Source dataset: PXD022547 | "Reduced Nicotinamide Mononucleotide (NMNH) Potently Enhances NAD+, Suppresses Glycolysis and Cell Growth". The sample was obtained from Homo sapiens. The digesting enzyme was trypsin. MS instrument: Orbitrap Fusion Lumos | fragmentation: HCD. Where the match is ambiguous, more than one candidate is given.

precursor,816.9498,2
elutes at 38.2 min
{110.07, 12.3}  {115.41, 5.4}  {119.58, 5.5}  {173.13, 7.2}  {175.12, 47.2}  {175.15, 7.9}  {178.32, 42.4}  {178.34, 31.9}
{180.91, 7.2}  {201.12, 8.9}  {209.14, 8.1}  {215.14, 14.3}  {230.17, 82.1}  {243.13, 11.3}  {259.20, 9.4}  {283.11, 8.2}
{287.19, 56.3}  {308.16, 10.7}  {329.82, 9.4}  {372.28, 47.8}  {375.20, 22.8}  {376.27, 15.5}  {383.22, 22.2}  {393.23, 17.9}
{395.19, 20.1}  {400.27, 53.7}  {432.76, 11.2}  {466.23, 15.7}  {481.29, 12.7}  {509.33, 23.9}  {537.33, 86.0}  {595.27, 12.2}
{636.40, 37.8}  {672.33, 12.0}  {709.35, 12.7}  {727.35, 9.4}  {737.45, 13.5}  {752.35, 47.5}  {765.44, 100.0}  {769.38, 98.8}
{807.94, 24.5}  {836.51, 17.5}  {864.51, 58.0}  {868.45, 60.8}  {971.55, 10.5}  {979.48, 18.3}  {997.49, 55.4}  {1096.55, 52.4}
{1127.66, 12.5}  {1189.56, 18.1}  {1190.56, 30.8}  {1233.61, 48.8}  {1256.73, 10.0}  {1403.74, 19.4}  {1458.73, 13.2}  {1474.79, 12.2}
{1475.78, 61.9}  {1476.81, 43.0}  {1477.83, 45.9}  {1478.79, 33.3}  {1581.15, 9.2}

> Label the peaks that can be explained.
y1 +R: 175.12
y3 +AE: 375.20
y6 +PAE: 672.33
y7 +P: 769.38
y8 +V: 868.45
y9 +E: 997.49
y10 +V: 1096.55
y11 +H: 1233.61
b1 +[+229.1629]-G: 287.19
b2 +I: 400.27
b3 +H: 537.33
b4 +V: 636.40
b5 +E: 765.44
b6 +V: 864.51
b6^2: 432.76
b7^2 +P: 481.29
y7-17: 752.35
y9-18: 979.48
a1: 259.20
a2: 372.28
a3: 509.33
a5: 737.45
a6: 836.51
precursor-18^2: 807.94
int PPAEA: 466.23
int PPAEAE: 595.27
immonium H: 110.07
whole tag: 230.17

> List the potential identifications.
  [+229.1629]-GIHVEVPPAEAER, probability 99%

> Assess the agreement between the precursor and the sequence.
Theoretical m/z = 816.9490, thus error = +1.0 ppm.

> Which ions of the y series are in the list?
y1, y3, y6, y7, y8, y9, y10 and y11.